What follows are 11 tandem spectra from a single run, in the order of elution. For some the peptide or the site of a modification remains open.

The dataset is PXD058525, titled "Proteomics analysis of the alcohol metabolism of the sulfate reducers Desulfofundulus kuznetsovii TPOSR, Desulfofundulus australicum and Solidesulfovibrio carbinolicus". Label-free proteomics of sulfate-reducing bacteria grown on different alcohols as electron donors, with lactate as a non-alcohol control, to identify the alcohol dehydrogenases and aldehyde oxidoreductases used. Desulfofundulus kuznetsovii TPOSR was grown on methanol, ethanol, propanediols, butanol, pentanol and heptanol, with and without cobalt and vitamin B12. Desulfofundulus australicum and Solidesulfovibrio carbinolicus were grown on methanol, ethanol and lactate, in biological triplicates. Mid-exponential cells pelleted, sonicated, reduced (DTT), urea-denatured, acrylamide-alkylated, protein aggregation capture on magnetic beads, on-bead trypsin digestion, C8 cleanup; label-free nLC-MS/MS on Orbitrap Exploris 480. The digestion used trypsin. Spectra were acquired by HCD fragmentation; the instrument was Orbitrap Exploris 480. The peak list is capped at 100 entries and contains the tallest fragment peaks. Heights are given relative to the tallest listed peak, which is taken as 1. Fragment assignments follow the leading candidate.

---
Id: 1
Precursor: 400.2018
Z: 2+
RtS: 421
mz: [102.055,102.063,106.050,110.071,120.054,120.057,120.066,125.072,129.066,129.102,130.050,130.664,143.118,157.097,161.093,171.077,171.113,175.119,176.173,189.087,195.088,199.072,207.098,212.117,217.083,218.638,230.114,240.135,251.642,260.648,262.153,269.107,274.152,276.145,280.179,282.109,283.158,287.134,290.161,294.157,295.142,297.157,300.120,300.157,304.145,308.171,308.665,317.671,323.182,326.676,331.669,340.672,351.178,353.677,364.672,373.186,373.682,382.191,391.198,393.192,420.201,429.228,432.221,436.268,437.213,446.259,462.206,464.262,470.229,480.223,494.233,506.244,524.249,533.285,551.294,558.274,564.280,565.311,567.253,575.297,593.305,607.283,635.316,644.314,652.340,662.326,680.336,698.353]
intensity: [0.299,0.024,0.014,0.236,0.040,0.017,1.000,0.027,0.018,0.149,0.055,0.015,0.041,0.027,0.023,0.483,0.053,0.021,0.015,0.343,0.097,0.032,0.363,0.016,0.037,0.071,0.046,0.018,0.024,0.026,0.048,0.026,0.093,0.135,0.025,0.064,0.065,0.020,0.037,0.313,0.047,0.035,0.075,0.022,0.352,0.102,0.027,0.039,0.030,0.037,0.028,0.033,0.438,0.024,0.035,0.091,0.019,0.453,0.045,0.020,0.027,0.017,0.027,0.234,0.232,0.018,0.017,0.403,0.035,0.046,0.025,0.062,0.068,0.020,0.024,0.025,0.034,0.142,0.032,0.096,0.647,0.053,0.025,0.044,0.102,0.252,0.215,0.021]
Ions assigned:
- 102.06: y1-H2O
- 110.07: H immonium
- 120.07: y1
- 129.10: a2
- 143.12: int GI-CO
- 157.10: b2
- 171.11: int GI
- 189.09: y2-H2O
- 195.09: int HG
- 199.07: int ES-H2O
- 207.10: y2
- 217.08: int ES
- 276.15: b3-H2O
- 294.16: b3
- 297.16: b6^2+
- 300.16: int GIE
- 308.17: int HGI
- 323.18: a4
- 331.67: b7-H2O^2+
- 340.67: b7^2+
- 351.18: b4
- 391.20: prec-H2O^2+
- 436.27: a5
- 437.21: int HGIE
- 464.26: b5
- 506.24: y5
- 565.31: a6
- 575.30: b6-H2O
- 593.31: b6
- 652.34: a7
- 662.33: b7-H2O
- 680.34: b7
Best hit: GVHGIEST
Est. probability: 0.98
Other contenders: n/a
Modified residues: none
Molecular formula: C33H54N10O13
Specificity: one end was not made by the enzyme
Residues whose order the peaks leave open: G1-V2

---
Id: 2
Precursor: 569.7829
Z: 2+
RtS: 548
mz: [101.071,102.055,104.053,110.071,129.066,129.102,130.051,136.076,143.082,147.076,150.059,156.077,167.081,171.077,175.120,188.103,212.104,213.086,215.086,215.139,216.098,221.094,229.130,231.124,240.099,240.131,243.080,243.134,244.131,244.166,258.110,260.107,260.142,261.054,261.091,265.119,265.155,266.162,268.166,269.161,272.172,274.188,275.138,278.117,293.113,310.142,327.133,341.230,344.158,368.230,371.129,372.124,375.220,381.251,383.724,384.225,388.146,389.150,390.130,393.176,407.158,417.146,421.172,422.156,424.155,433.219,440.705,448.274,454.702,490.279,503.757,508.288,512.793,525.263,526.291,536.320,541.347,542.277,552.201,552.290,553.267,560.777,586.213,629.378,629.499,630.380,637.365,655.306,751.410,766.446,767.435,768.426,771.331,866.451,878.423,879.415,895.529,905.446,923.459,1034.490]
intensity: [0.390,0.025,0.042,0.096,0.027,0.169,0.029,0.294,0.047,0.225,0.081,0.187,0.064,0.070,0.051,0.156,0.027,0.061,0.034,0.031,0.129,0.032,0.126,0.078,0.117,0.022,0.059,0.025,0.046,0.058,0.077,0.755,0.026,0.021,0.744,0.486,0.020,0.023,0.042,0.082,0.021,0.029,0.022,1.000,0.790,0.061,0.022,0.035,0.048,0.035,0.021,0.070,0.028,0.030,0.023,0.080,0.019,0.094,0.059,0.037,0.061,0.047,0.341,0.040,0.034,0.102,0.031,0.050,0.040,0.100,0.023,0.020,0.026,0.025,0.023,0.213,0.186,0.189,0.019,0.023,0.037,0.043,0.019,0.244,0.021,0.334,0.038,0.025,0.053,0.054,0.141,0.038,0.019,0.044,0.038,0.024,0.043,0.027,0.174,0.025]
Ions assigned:
- 110.07: H immonium
- 156.08: y1
- 188.10: a2
- 216.10: b2
- 269.16: y2
- 368.23: y3
- 388.15: b4
- 503.76: y10-H2O^2+
- 536.32: y5
- 560.78: prec-H2O^2+
- 586.21: b6-NH3
- 637.37: y6
- 751.41: y7
- 771.33: b8
- 905.45: y9-H2O
- 923.46: y9
Best hit: NTGDNTPAVIH
Est. probability: 0.90
Other contenders: n/a
Modified residues: none
Molecular formula: C47H75N15O18
Specificity: one end was not made by the enzyme
Residues whose order the peaks leave open: N1-T2, G3-D4, P7-A8

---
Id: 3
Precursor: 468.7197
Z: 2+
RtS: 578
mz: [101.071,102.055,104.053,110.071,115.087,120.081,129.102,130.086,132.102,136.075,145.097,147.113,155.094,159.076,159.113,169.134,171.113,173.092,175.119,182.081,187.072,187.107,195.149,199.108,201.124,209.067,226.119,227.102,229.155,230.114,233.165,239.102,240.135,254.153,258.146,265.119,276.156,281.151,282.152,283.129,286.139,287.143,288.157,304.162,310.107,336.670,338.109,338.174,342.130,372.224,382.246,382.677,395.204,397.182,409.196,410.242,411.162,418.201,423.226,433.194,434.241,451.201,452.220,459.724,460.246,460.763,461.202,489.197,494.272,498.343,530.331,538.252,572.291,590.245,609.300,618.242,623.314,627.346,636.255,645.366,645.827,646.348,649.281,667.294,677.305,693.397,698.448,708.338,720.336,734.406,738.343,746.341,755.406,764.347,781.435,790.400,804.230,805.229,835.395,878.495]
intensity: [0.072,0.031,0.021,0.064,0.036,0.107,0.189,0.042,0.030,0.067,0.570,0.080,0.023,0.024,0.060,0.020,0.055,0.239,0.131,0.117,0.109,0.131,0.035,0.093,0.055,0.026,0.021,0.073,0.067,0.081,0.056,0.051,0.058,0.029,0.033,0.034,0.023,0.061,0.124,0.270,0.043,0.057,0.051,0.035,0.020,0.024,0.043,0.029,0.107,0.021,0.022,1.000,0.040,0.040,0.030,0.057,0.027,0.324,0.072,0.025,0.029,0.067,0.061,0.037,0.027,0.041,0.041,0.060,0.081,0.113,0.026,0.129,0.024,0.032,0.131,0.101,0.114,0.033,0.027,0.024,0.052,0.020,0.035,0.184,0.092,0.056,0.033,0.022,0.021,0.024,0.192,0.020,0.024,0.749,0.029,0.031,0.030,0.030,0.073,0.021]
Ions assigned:
- 102.06: E immonium
- 120.08: F immonium
- 129.10: y1-H2O
- 130.09: y1-NH3
- 145.10: a2
- 147.11: y1
- 173.09: b2
- 199.11: int PE-CO
- 227.10: int PE
- 258.15: y2-H2O
- 276.16: y2
- 342.13: int PED
- 382.68: y6^2+
- 418.20: y7^2+
- 423.23: y3
- 489.20: int PEDF
- 538.25: y4
- 618.24: int PEDFE
- 649.28: y5-H2O
- 667.29: y5
- 746.34: y6-H2O
- 764.35: y6
Best hit: TAPEDFEK
Est. probability: 0.99
Other contenders: n/a
Modified residues: none
Molecular formula: C41H61N9O16
Specificity: one end was not made by the enzyme
Residues whose order the peaks leave open: none

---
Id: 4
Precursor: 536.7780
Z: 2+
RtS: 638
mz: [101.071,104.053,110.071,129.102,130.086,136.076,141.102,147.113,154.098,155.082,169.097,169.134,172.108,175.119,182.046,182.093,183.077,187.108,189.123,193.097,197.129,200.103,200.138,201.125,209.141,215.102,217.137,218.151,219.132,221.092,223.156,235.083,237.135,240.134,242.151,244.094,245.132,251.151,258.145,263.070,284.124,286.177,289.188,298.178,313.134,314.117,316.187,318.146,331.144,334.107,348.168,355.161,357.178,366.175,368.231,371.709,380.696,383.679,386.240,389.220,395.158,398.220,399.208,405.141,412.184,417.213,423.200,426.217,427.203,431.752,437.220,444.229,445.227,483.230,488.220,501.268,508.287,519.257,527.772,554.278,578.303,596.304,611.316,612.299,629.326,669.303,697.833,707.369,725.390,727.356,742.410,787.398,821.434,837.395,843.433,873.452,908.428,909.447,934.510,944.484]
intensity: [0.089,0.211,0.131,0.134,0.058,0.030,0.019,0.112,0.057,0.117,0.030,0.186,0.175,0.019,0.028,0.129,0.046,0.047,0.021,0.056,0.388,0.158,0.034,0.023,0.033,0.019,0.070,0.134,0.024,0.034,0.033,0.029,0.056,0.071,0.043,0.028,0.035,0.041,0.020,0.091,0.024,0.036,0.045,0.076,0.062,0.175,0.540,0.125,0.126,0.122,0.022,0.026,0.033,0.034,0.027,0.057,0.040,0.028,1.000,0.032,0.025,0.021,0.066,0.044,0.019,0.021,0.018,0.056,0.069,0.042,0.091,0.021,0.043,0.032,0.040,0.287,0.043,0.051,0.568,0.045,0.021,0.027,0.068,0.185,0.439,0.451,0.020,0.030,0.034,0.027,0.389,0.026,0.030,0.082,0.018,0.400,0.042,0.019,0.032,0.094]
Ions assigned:
- 101.07: a1
- 104.05: M immonium
- 129.10: y1-H2O
- 130.09: y1-NH3
- 141.10: int PA-CO
- 147.11: y1
- 169.10: int PA
- 172.11: a2
- 182.09: b2-H2O
- 183.08: b2-NH3
- 200.10: b2
- 200.14: y2-H2O
- 201.13: y2-NH3
- 217.14: int ML-CO
- 218.15: y2
- 240.13: int PAA
- 242.15: int LQ
- 244.09: int QD
- 245.13: int ML
- 284.12: int DPA
- 289.19: y3
- 313.13: b3-H2O
- 314.12: b3-NH3
- 331.14: b3
- 355.16: int DPAA
- 357.18: int LQD
- 368.23: y4-H2O
- 371.71: y7^2+
- 386.24: y4
- 412.18: int QDPA
- 426.22: b4-H2O
- 427.20: b4-NH3
- 444.23: b4
- 488.22: int MLQD
- 501.27: y5
- 527.77: prec-H2O^2+
- 554.28: b5-H2O
- 611.32: y6-H2O
- 612.30: y6-NH3
- 629.33: y6
- 669.30: b6-H2O
- 725.39: y7-NH3
- 742.41: y7
- 837.40: b8-H2O
- 873.45: y8
- 908.43: b9-H2O
- 944.48: y9
Best hit: QAMLQDPAAK
Est. probability: 0.99
Other contenders: n/a
Modified residues: none
Molecular formula: C45H77N13O15S
Specificity: one end was not made by the enzyme
Residues whose order the peaks leave open: none

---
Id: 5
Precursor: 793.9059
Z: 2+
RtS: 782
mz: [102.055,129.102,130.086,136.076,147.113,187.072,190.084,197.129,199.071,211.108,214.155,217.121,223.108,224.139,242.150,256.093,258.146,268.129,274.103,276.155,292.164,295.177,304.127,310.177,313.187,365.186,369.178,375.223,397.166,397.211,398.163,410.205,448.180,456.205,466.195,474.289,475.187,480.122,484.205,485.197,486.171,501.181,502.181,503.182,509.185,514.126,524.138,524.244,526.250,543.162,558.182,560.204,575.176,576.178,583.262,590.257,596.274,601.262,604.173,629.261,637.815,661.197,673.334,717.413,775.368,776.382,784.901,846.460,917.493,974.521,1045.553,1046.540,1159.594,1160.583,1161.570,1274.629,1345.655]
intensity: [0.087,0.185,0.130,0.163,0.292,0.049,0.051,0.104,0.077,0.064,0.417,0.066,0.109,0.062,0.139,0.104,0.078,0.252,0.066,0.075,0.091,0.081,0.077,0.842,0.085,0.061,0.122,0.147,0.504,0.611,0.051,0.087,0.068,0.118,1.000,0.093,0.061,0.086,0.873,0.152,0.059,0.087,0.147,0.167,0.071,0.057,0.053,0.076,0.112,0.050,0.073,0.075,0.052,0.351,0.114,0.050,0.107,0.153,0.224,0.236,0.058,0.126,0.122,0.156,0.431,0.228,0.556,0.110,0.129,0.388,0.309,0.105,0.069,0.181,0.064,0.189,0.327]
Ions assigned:
- 102.06: E immonium
- 129.10: y1-H2O
- 130.09: y1-NH3
- 147.11: y1
- 214.16: a2
- 224.14: b2-H2O
- 242.15: b2
- 256.09: int EGS-H2O
- 258.15: y2-H2O
- 274.10: int EGS
- 276.16: y2
- 295.18: b3-H2O
- 313.19: b3
- 375.22: y3
- 410.21: b4-NH3
- 474.29: y4
- 524.24: b5-H2O
- 596.27: b6-NH3
- 637.82: y13^2+
- 673.33: y14^2+
- 717.41: y7
- 784.90: prec-H2O^2+
- 846.46: y8
- 917.49: y9
- 974.52: y10
- 1045.55: y11
- 1160.58: y12
- 1274.63: y13
- 1345.66: y14
Best hit: QIANN(+0.98)AGAEGSVVVEK
Est. probability: 0.70
Other contenders: QIAN(+0.98)NAGAEGSVVVEK, probability 0.30

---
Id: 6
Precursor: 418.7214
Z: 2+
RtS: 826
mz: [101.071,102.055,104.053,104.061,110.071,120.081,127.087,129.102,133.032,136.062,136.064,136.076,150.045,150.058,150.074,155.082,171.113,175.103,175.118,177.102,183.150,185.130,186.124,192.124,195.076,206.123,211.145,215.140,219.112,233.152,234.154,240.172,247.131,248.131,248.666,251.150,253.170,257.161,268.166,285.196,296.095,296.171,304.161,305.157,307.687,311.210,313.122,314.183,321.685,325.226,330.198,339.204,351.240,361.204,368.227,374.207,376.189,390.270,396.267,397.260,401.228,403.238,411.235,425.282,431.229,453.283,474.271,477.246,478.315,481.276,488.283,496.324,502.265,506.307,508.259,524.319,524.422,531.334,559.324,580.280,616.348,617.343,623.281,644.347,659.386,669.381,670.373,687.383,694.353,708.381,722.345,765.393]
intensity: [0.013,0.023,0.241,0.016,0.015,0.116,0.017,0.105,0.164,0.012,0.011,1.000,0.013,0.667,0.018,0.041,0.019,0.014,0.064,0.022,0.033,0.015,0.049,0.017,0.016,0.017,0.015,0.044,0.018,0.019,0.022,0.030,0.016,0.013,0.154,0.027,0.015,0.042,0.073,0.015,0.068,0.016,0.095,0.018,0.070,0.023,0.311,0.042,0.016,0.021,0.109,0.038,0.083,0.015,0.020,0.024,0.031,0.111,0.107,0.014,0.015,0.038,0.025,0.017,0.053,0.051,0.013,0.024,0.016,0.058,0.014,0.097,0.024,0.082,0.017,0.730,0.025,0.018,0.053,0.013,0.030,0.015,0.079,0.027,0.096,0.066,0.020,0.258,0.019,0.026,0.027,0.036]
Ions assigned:
- 101.07: a2
- 104.05: M immonium
- 127.09: int GP-CO
- 136.08: Y immonium
- 150.06: y1
- 155.08: int GP
- 183.15: int PI-CO
- 186.12: int GK
- 206.12: b5^2+
- 211.15: int PI
- 257.16: b3
- 268.17: int GPI
- 296.17: b4-H2O
- 313.12: y2
- 314.18: b4
- 374.21: int PIY
- 411.24: b5
- 431.23: int GPIY
- 496.32: a6
- 506.31: b6-H2O
- 524.32: b6
- 580.28: y5
- 659.39: a7
- 687.38: b7
- 708.38: y6
- 765.39: y7
Best hit: AGKGPIYM
Est. probability: 0.99
Other contenders: n/a
Modified residues: none
Molecular formula: C38H61N9O10S
Specificity: one end was not made by the enzyme
Residues whose order the peaks leave open: none

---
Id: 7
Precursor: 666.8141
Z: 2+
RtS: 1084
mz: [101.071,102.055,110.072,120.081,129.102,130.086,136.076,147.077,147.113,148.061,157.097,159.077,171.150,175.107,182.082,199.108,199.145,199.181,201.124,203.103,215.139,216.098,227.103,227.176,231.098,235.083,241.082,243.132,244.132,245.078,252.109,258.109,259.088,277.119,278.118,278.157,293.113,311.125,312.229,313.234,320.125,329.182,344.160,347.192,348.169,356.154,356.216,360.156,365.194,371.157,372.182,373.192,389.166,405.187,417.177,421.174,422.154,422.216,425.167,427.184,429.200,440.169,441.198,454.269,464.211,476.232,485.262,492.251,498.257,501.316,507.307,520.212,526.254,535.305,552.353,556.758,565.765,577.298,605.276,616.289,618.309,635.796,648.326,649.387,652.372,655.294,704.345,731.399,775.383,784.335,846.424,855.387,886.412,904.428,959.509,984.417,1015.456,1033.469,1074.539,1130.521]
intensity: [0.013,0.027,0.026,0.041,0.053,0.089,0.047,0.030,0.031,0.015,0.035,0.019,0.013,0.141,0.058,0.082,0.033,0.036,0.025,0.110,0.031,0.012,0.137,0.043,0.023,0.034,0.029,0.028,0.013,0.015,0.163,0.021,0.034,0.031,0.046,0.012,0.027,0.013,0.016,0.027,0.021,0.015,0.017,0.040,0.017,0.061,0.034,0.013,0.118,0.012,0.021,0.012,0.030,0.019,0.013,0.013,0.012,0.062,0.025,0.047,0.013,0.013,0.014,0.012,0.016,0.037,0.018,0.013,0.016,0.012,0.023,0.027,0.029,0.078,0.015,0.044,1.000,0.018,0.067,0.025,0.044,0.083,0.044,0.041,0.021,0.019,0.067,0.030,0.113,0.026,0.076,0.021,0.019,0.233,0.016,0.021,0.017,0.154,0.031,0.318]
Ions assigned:
- 102.06: E immonium
- 129.10: y1-H2O
- 130.09: y1-NH3
- 147.11: y1
- 175.11: a2
- 199.11: int TP
- 203.10: b2
- 227.10: int PE
- 329.18: y3-H2O
- 344.16: y6-NH3^2+
- 347.19: y3
- 427.18: int PEEA
- 429.20: b4
- 476.23: y4
- 526.25: int PEEAV
- 556.76: y10-H2O^2+
- 565.77: y10^2+
- 605.28: y5
- 616.29: y11^2+
- 655.29: int PEEAVE
- 704.35: y6
- 775.38: y7
- 886.41: y8-H2O
- 904.43: y8
- 1015.46: y9-H2O
- 1033.47: y9
- 1130.52: y10
Best hit: TTPEEAVEEAEK
Est. probability: 0.99
Other contenders: n/a
Modified residues: none
Molecular formula: C55H89N13O25
Specificity: one end was not made by the enzyme
Residues whose order the peaks leave open: A10-E11

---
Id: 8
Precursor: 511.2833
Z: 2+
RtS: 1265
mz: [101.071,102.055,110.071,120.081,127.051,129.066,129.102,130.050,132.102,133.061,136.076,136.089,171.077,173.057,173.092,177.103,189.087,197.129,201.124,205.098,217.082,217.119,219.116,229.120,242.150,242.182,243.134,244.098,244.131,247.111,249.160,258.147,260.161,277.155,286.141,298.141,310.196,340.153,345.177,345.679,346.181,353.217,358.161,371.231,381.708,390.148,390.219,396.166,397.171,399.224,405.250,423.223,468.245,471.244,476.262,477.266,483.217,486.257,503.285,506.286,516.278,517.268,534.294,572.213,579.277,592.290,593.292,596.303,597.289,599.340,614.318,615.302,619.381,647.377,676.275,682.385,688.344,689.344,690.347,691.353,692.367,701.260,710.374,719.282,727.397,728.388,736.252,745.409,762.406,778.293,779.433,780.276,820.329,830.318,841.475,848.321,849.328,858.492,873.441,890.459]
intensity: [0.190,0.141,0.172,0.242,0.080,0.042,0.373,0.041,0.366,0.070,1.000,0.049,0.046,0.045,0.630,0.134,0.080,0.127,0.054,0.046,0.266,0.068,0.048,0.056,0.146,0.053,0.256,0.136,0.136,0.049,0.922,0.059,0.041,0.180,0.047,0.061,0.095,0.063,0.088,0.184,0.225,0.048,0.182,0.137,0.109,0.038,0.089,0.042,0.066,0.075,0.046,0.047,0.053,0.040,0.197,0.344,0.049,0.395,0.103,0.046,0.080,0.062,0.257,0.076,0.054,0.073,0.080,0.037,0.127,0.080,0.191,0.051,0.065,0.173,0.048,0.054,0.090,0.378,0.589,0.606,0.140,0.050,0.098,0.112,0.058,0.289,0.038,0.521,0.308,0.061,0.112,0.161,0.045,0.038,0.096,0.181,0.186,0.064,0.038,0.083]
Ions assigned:
- 101.07: Q immonium
- 102.06: E immonium
- 132.10: y1
- 136.08: Y immonium
- 242.15: y2-H2O
- 243.13: y2-NH3
- 249.16: a2
- 260.16: y2
- 277.16: b2
- 353.22: int IKE-H2O
- 358.16: y3-NH3
- 371.23: int IKE
- 381.71: b6^2+
- 405.25: b3
- 471.24: y4-NH3
- 486.26: int KEID
- 516.28: b4-H2O
- 517.27: b4-NH3
- 534.29: b4
- 619.38: a5
- 647.38: b5
- 727.40: y6-H2O
- 728.39: y6-NH3
- 745.41: y6
- 762.41: b6
- 841.48: y7-NH3
- 858.49: y7
- 873.44: b7-NH3
- 890.46: b7
Best hit: YIKEIDQL
Est. probability: 0.99
Other contenders: n/a
Modified residues: none
Molecular formula: C47H76N10O15
Specificity: one end was not made by the enzyme
Residues whose order the peaks leave open: none

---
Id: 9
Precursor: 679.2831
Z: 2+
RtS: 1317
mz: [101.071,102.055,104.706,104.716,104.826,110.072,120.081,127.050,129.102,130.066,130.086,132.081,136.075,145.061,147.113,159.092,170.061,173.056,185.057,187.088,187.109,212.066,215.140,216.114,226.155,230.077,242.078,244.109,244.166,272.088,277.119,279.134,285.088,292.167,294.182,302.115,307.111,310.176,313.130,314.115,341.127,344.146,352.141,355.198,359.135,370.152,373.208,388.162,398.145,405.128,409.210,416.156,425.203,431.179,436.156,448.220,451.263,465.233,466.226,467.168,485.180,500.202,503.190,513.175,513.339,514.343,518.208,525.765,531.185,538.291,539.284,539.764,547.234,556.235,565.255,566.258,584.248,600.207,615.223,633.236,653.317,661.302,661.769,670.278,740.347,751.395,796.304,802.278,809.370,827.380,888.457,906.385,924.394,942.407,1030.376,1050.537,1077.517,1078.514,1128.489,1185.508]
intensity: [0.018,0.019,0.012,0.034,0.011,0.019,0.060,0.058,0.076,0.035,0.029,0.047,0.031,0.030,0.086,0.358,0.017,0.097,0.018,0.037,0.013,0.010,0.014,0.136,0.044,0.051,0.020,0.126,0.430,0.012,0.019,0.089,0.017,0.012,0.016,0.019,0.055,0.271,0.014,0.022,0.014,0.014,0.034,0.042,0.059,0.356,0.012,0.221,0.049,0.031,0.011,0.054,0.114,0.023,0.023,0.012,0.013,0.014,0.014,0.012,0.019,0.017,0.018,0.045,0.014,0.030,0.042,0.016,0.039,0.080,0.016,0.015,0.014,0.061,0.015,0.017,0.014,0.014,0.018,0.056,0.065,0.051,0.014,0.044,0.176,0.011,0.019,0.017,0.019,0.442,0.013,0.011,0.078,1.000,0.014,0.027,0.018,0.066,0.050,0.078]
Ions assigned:
- 129.10: y1-H2O
- 130.09: y1-NH3
- 136.08: Y immonium
- 145.06: a2
- 147.11: y1
- 159.09: W immonium
- 173.06: b2
- 212.07: b3-H2O
- 216.11: int GW-CO
- 230.08: b3
- 244.11: int GW
- 292.17: y2-H2O
- 302.12: int WD
- 310.18: y2
- 344.15: int DLD
- 359.14: int DGW
- 388.16: a4
- 398.15: b4-H2O
- 405.13: int DSSD
- 416.16: b4
- 425.20: y3
- 431.18: int SDLD
- 503.19: a5
- 513.18: b5-H2O
- 531.19: b5
- 538.29: y4
- 556.24: y9-NH3^2+
- 584.25: y10-H2O^2+
- 600.21: b6-H2O
- 653.32: y5
- 670.28: prec-H2O^2+
- 740.35: y6
- 809.37: y7-H2O
- 827.38: y7
- 924.39: y8-H2O
- 942.41: y8
- 1030.38: b10-H2O
- 1128.49: y9
- 1185.51: y10
Best hit: GDGWDSSDLDYK
Est. probability: 0.99
Other contenders: n/a
Modified residues: none
Molecular formula: C58H80N14O24
Specificity: one end was not made by the enzyme
Residues whose order the peaks leave open: G1-D2

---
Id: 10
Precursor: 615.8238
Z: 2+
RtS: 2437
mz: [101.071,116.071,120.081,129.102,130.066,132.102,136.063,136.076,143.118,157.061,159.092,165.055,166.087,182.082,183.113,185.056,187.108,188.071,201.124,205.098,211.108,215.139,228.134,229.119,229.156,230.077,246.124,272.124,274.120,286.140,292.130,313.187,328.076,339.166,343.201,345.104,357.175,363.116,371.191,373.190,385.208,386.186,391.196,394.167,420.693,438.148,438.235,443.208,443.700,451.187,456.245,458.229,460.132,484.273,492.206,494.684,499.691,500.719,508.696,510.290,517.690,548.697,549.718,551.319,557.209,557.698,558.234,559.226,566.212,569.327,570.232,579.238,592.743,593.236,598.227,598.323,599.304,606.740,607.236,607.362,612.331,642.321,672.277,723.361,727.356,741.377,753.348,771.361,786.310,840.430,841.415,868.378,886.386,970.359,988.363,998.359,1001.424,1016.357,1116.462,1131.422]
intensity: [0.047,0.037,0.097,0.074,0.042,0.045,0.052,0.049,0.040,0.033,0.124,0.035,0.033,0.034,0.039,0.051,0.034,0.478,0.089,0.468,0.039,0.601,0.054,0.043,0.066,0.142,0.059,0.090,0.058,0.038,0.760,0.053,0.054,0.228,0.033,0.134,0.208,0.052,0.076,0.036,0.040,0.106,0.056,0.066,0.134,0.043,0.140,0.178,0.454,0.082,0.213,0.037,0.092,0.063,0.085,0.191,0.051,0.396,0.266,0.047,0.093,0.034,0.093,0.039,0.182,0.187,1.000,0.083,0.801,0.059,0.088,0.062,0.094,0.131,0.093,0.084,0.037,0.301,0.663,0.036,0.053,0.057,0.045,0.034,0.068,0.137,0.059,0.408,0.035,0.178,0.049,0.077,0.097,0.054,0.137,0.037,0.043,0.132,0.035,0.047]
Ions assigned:
- 101.07: Q immonium
- 159.09: W immonium
- 201.12: a2
- 205.10: y1
- 211.11: b2-H2O
- 229.12: b2
- 272.12: int DGV
- 274.12: y2-H2O
- 286.14: int IDG
- 292.13: y2
- 339.17: b3-H2O
- 357.18: b3
- 371.19: int DGVV
- 373.19: y3-H2O
- 385.21: int VIDG
- 391.20: y3
- 438.24: b4-H2O
- 456.25: b4
- 551.32: b5-H2O
- 569.33: b5
- 723.36: b7-H2O
- 741.38: b7
- 840.43: b8
Best hit: EVQVIDGVVSW
Est. probability: 0.99
Other contenders: n/a
Modified residues: none
Molecular formula: C56H87N13O18
Specificity: one end was not made by the enzyme
Residues whose order the peaks leave open: E1-V2, D6-G7

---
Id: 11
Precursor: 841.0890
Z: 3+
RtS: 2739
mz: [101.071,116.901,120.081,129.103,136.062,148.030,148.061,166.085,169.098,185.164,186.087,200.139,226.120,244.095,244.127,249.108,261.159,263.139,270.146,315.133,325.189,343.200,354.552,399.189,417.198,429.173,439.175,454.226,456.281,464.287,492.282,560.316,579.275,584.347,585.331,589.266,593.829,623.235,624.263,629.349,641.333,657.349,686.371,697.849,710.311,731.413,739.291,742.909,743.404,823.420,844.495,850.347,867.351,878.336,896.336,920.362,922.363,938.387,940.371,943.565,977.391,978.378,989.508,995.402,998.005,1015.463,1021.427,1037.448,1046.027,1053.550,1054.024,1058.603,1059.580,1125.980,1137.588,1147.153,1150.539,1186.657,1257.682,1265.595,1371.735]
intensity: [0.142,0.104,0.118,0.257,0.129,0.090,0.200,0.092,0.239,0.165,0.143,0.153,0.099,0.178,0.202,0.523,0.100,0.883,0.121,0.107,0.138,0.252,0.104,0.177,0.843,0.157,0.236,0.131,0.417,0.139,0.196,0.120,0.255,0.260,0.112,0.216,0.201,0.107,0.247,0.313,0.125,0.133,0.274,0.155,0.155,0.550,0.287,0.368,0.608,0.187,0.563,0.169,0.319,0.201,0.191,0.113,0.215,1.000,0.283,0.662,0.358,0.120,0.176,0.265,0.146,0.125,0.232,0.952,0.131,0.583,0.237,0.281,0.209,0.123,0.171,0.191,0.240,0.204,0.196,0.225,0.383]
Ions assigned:
- 101.07: Q immonium
- 120.08: F immonium
- 148.06: y1
- 169.10: int PA
- 186.09: int AN
- 226.12: b2-H2O
- 244.10: int DQ
- 244.13: b2
- 249.11: y2
- 261.16: int FL
- 270.15: int PAT
- 315.13: int DQA
- 325.19: b3-H2O
- 343.20: b3
- 399.19: y4-H2O
- 417.20: y4
- 429.17: int DQAN
- 456.28: b4
- 584.35: b5
- 593.83: b10^2+
- 629.35: b11^2+
- 686.37: b12^2+
- 731.41: b6
- 739.29: y7
- 742.91: b13^2+
- 743.40: b13^2+ iso1
- 844.50: b7
- 867.35: y8
- 938.39: y9
- 943.57: b8
- 1037.45: y10
- 1058.60: b9
- 1150.54: y11
- 1186.66: b10
- 1257.68: b11
- 1371.74: b12
Best hit: DKVIQFLVDQANIVAQDGQPATE plus a sodium ion in place of a proton (+21.982 Da), site not determined
Est. probability: 0.90
Other contenders: n/a